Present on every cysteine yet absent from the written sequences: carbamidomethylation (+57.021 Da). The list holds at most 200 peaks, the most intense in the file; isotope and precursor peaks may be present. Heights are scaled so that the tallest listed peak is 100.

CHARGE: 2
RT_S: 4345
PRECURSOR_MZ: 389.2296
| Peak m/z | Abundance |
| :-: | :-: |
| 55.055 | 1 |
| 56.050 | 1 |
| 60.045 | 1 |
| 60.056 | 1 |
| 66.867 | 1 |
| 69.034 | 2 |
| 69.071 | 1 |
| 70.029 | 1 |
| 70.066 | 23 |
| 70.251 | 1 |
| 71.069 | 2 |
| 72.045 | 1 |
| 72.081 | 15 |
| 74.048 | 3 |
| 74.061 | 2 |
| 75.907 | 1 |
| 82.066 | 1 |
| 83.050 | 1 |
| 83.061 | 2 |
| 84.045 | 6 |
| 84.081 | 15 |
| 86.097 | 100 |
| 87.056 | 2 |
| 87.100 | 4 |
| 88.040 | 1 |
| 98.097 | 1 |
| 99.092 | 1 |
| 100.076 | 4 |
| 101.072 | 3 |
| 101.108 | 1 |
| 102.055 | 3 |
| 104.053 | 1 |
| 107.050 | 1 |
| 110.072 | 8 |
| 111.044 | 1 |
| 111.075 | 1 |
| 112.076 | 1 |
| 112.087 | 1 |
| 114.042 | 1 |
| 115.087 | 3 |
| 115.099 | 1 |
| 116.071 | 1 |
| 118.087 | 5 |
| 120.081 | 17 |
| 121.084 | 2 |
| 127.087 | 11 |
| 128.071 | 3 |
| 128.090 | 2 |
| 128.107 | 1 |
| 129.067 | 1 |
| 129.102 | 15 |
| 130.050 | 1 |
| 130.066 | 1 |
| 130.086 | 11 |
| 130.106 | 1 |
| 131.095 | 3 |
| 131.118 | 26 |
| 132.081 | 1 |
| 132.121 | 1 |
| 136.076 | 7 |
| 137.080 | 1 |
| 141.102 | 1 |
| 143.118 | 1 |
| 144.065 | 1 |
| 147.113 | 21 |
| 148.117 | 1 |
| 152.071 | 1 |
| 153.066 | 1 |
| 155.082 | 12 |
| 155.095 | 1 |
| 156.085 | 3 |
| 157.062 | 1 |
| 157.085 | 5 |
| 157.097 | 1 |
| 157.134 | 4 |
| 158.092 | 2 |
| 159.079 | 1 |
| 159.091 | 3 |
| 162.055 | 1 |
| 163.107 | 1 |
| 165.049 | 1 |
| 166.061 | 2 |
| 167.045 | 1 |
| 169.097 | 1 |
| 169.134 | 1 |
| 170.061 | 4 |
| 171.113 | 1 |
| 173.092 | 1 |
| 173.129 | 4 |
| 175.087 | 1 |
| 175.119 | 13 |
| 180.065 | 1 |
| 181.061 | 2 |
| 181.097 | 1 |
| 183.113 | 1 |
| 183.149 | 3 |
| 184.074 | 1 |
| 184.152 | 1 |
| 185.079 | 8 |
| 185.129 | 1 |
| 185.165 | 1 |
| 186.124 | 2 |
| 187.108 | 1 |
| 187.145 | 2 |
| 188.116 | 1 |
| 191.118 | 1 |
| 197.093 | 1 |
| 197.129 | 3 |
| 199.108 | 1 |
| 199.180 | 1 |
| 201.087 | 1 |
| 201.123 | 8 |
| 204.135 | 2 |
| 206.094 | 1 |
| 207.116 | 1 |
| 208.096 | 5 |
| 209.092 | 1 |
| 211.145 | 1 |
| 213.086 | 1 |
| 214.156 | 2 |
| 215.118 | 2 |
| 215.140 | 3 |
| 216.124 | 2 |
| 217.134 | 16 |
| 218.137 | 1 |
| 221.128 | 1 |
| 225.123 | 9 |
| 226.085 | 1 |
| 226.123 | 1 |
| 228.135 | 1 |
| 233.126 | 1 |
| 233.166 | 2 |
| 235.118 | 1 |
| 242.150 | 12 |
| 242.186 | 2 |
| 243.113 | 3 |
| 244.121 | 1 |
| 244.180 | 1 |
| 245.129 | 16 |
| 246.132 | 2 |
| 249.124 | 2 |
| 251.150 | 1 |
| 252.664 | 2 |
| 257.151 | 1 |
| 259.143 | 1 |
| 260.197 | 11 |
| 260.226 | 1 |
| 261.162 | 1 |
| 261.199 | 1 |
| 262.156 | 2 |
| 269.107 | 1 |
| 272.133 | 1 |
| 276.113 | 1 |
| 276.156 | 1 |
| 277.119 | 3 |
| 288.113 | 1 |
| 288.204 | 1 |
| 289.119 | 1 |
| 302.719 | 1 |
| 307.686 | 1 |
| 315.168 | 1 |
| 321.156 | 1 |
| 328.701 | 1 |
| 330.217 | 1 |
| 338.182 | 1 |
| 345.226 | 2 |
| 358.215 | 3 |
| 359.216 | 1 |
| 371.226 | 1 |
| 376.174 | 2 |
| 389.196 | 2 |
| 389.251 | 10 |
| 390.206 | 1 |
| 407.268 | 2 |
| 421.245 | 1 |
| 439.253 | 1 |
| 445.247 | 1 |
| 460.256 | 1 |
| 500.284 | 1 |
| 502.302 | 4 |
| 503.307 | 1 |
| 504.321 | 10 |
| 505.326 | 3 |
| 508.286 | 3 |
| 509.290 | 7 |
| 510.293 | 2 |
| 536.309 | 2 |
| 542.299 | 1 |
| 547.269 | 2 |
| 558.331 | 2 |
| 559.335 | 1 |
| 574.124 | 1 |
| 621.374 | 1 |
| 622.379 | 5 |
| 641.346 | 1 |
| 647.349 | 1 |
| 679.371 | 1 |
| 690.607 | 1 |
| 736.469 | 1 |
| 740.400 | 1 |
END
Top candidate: AGIEFIK (0.85)
Error: +1.8 ppm; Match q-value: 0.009; From protein: Receptor-type guanylate cyclase gcy-2 (gcy-2, Q10029); Position in protein: 96-102; Taxon: Caenorhabditis elegans; Observed mass: 776.445 Da
Peak identities: 84.045 Imm-E-H2O; 84.081 Imm-K-NH3; 86.097 Imm-L/I; 87.100 Imm-L/I isotope; 101.072 a2; 101.108 Imm-K; 102.055 Imm-E; 120.081 Imm-F; 121.084 Imm-F isotope; 129.067 b2; 129.102 y1-H2O; 130.086 y1-NH3; 147.113 y1; 148.117 y1 isotope; 214.156 a3; 242.150 b3; 242.186 y2-H2O; 260.197 y2; 261.199 y2 isotope; 390.206 IEF internal; 407.268 y3; 536.309 y4

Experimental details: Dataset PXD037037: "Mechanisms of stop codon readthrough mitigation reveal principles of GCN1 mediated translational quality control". The study covers Caenorhabditis elegans and Homo sapiens. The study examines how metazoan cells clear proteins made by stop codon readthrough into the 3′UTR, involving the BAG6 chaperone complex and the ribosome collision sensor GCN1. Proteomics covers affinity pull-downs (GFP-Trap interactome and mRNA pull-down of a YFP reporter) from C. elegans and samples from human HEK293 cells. Protein cleavage by trypsin. For these measurements the instrument was Q Exactive HF and fragmentation was done by HCD.